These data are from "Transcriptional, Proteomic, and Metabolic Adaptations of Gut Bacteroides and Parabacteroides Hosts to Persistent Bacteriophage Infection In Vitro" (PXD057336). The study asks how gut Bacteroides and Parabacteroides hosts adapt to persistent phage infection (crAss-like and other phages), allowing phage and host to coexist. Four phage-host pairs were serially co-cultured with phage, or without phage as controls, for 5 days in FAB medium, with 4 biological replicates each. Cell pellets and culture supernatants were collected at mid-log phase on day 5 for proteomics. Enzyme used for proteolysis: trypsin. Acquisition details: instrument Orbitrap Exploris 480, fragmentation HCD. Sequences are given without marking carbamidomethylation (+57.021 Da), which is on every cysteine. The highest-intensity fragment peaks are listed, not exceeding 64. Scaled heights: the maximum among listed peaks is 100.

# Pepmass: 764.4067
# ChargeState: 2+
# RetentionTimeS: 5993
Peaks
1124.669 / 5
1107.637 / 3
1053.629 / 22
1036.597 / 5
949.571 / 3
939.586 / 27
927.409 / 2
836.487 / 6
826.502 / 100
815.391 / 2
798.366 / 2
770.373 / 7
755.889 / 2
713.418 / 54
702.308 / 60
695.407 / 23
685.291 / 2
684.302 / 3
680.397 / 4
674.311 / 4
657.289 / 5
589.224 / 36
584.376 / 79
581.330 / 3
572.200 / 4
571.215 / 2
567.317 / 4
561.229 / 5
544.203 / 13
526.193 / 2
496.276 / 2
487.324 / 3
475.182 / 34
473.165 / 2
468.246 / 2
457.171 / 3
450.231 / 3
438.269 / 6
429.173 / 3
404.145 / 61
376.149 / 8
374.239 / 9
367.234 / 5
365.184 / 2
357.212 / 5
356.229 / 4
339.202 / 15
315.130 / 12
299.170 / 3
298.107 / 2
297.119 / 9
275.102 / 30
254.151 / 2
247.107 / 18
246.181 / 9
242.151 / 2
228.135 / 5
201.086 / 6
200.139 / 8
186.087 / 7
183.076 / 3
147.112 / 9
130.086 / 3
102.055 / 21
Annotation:
- y1, 147.11
- y2, 246.18
- y3, 374.24
- y4, 487.32
- y5, 584.38
- y6, 713.42
- y6++, 357.21
- y7, 826.50
- y8, 939.59
- y9, 1053.63
- y10, 1124.67
- b2, 275.10
- b3, 404.15
- b4, 475.18
- b5, 589.22
- b6, 702.31
- b7, 815.39
- y1-NH3, 130.09
- y3-H2O, 356.23
- y6-H2O, 695.41
- y9-NH3, 1036.60
- y10-NH3, 1107.64
- b4-H2O, 457.17
- b5-H2O, 571.22
- b5-NH3, 572.20
- b6-H2O, 684.30
- b7-NH3, 798.37
- b8-NH3, 927.41
- a2, 247.11
- a3, 376.15
- a5, 561.23
- a6, 674.31
- prec-NH3++, 755.89
- internal-EA-H2O, 183.08
- internal-AN, 186.09
- internal-NI-CO, 200.14
- internal-EA, 201.09
- internal-NI, 228.14
- internal-LQ, 242.15
- internal-EAN-H2O, 297.12
- internal-ANI, 299.17
- internal-EAN, 315.13
- internal-PLQ, 339.20
- internal-PLQV, 438.27
- internal-EPLQ, 468.25
- E immonium, 102.06
Leading candidate: (-17.03)-QYEANIIEPLQVK (99%)
Calculated mass: 1526.7981 Da
Mass error: +0.5 ppm
Bond coverage: 11 of 12
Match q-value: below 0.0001
Order not fixed by the main ion series: Q1-Y2